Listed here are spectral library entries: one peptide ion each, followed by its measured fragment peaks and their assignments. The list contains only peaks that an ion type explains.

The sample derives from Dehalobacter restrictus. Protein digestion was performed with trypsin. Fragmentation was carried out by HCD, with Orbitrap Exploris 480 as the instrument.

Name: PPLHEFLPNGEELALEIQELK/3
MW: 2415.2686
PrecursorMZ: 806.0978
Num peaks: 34
147.1127 101 y1
187.0713 65 int(GE)
212.1031 139 int(PN)
243.1343 90 int(EL)
260.1973 94 y2
269.1249 100 int(PNG)
314.1713 64 int(ELA)
371.1924 111 int(EIQ)
371.2286 77 y3-H2O
389.2394 95 y3
398.1669 146 int(PNGE)
445.2557 74 b4
517.2979 155 y4
523.2772 65 b9²⁺
527.2090 159 int(PNGEE)
551.7879 146 b10²⁺
574.2980 111 b5
616.3088 220 b11²⁺
630.3816 246 y5
671.8246 70 b12-H2O²⁺
672.3203 124 b12-NH3²⁺
680.8297 377 b12²⁺
721.3663 233 b6
737.3738 85 b13²⁺
759.4240 361 y6
834.4500 999 b7
872.5078 473 y7
943.5452 520 y8
1045.5459 121 b9
1056.6293 195 y9
1102.5676 92 b10
1185.6729 113 y10
1231.6107 119 b11
1360.6527 164 b12
Match confidence: 99%